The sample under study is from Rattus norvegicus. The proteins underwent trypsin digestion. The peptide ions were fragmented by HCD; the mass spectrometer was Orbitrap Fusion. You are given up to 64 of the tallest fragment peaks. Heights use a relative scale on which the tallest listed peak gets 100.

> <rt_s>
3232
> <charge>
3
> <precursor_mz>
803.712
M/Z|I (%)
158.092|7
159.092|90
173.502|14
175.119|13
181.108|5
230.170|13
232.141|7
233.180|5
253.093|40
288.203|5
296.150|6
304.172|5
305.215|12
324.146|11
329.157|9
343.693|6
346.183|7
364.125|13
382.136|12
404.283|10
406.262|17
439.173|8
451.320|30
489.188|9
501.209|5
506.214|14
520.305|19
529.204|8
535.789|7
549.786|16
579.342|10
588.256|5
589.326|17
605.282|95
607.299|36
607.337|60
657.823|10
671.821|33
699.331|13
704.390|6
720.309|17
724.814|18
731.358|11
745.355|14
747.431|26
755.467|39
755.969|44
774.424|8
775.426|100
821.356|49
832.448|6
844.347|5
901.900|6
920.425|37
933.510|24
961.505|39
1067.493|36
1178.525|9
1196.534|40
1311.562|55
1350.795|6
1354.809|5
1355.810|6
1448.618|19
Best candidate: (+304.21)-TNSPAWHDEFVTDVC(+57.02)NGR [99%]
Chemical formula: C97[13C]7H154N28[15N]2O34S | Monoisotopic mass: 2408.1140 Da | Explained intensity: 81% | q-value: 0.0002 | Protein: Protein kinase C epsilon type (Prkce, P09216) | Neutral mass: 2408.114 Da | Stretches of unproven order: none
Interpreted peaks: y1-NH3 (158.09), immonium W (159.09), y1 (175.12), y2 (232.14), HD internal (253.09), WH-CO internal (296.15), intact tag (305.22), WH internal (324.15), y3-NH3 (329.16), y3 (346.18), HDE-H2O internal (364.13), HDE internal (382.14), b1 (406.26), WHD internal (439.17), y4-NH3 (489.19), y4 (506.21), b2 (520.31), HDEF internal (529.20), b7 2+ (549.79), a3 (579.34), y5-NH3 (588.26), b3-H2O (589.33), y5 (605.28), b8 2+ (607.30), b3 (607.34), b9 2+ (671.82), b4 (704.39), y6 (720.31), y12 2+ (724.81), b10 2+ (745.36), a5 (747.43), b5 (775.43), y7 (821.36), y15 2+ (901.90), y8 (920.43), a6 (933.51), b6 (961.51), y9 (1067.49), y10-H2O (1178.53), y10 (1196.53), y11 (1311.56), y12 (1448.62)